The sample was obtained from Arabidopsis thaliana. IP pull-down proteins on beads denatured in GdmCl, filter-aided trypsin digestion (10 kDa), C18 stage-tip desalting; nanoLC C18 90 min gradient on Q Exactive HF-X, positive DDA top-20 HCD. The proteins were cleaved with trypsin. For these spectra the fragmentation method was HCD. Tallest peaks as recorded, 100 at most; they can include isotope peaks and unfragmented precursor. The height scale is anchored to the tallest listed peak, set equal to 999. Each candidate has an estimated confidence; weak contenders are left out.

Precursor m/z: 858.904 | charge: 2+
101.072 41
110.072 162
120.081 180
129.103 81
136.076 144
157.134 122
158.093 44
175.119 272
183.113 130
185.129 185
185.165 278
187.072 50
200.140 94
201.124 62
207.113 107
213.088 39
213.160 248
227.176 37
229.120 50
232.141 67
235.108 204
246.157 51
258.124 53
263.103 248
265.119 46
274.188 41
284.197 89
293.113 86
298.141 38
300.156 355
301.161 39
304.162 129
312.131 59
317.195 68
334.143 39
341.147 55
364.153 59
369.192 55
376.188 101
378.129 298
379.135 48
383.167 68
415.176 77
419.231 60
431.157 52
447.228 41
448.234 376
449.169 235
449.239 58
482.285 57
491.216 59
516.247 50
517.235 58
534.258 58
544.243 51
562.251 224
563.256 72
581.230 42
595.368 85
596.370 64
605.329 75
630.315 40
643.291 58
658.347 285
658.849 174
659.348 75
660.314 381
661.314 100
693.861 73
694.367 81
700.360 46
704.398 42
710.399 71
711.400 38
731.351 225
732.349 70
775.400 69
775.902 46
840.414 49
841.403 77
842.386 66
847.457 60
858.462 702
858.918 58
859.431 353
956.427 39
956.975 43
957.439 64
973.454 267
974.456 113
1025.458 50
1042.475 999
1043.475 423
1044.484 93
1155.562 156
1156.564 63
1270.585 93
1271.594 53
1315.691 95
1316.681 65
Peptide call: IADFDLS(-18.01)NQAPDMAAR, highly likely, 90%
Share of listed intensity explained: 59%
Order not fixed by the main ion series: I1-A2, N8-Q9, P11-D12
Fragment matches:
ion	m/z
y1	175.119
y2	246.157
y3	317.195
y4	448.234
y6	660.314
y7	731.351
y9	973.454
y10	1042.475
y11	1155.562
y12	1270.585
b2	185.129
b3	300.156
b4	447.228
b5	562.251
y1-NH3	158.093
y6-NH3	643.291
y8-H2O	841.403
y8-NH3	842.386
y9-NH3	956.427
b5-H2O	544.243
a2	157.134
a4	419.231
a5	534.258
internal LS(-18.01)	183.113
internal AD	187.072
internal DL-CO	201.124
internal PD	213.088
internal DL	229.120
internal DF-CO	235.108
internal DF	263.103
internal DLS(-18.01)	298.141
internal S(-18.01)NQ	312.131
internal ADF	334.143
internal FDL	376.188
internal DFD	378.129
internal S(-18.01)NQA	383.167
internal ADFD	449.169
internal DFDL	491.216
immonium Q	101.072
immonium F	120.081
b3 13C	301.161
internal DFD 13C	379.135
y4 13C	449.239
b5 13C	563.256
y6 13C	661.314
y7 13C	732.349
y9 13C	974.456
y10 13C	1043.475
y10 13C2	1044.484
y11 13C	1156.564
y12 13C	1271.594